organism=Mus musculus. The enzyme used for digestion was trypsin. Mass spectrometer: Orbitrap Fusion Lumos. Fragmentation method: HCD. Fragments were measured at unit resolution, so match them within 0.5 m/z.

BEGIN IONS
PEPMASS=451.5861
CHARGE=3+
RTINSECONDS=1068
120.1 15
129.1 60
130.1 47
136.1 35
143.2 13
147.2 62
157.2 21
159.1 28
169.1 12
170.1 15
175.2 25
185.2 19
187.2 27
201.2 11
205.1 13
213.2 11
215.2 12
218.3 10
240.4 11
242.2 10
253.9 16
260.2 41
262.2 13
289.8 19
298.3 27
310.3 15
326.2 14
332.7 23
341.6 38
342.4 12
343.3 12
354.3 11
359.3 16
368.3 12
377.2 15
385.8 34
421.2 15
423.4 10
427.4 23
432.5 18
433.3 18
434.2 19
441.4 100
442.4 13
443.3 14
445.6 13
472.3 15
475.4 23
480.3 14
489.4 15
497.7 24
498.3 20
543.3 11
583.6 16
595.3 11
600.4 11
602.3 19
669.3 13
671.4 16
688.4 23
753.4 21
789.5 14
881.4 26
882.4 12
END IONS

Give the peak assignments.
{"y1": 147.2, "y2": 260.2, "y3": 359.3, "y4": 472.3, "y5": 600.4, "y6": 671.4, "b3": 480.3, "b4": 595.3, "b4(2+)": 298.3, "b5(2+)": 341.6, "b6": 753.4, "b6(2+)": 377.2, "b7": 881.4, "b7(2+)": 441.4, "y1-H2O": 129.1, "y2-H2O": 242.2, "Imm-W": 159.1, "b7+i": 882.4}

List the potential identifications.
WRHDSAQLVLK (prob. 99%)

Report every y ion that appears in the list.
y1, y2, y3, y4, y5 and y6.